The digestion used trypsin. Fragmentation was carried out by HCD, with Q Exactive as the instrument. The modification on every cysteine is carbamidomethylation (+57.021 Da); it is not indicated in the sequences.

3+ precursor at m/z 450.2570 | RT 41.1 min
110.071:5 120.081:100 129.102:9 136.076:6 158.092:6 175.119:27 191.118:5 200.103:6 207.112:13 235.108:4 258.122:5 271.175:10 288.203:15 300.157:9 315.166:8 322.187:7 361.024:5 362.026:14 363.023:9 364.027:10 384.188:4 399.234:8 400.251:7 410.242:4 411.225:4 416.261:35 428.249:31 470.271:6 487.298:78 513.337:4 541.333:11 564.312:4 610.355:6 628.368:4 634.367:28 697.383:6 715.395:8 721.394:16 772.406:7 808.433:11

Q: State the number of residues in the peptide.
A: Peptide length = 12 residues.

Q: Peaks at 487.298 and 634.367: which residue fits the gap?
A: The two peaks differ by 147.069; this matches phenylalanine (F), residue mass 147.068.

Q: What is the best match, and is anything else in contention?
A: KGELLSSFAQLR, probability 99%

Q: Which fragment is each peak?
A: {"120.081": "imm(F)", "487.298": "y4", "416.261": "y3", "428.249": "b4", "634.367": "y5", "175.119": "y1", "721.394": "y6", "288.203": "y2", "207.112": "SF-CO internal", "541.333": "b5", "808.433": "y7", "300.157": "GEL internal", "715.395": "b7", "399.234": "y3-NH3", "315.166": "b3", "200.103": "AQ internal", "610.355": "b6-H2O", "697.383": "b7-H2O", "470.271": "y4-NH3", "158.092": "y1-NH3", "411.225": "b4-NH3", "513.337": "a5", "628.368": "b6", "235.108": "SF internal", "410.242": "b4-H2O"}